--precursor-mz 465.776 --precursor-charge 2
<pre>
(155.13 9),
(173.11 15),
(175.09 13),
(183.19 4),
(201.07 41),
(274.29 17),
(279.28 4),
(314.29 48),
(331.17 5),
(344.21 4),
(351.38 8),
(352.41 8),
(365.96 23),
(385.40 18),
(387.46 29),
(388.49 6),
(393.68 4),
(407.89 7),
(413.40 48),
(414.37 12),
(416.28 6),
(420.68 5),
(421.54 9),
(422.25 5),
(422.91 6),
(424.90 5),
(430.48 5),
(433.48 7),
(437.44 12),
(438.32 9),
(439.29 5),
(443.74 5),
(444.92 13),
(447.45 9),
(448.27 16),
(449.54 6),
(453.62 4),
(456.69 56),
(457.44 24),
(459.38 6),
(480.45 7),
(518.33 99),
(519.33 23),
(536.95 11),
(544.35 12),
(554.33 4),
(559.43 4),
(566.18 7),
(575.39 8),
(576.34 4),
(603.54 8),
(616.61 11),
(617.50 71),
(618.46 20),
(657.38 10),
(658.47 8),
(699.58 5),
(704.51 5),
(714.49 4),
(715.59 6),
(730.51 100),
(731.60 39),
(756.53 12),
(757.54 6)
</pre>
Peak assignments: 173.11 (a2), 175.09 (y1), 183.19 (b2-H2O), 201.07 (b2), 274.29 (y2), 314.29 (b3), 365.96 (y6++), 387.46 (y3), 388.49 (y3 iso1), 413.40 (b4), 414.37 (b4 iso1), 430.48 (y7++), 456.69 (parent-H2O++), 518.33 (y4), 519.33 (y4 iso1), 544.35 (b5), 617.50 (y5), 618.46 (y5 iso1), 657.38 (b6), 730.51 (y6), 731.60 (y6 iso1), 756.53 (b7), 757.54 (b7 iso1)
Ranked matches:
- AELVMLVR - 99%
Molecular formula: C41H75N11O11S; Backbone bonds with an ion: 7 of 7

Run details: Species in the dataset: Bathymodiolus thermophilus and Bathymodiolus azoricus. Experimental condition: material: gill tissue. Enzyme used for proteolysis: trypsin. MS2 resolution: low (0.5 m/z tolerance).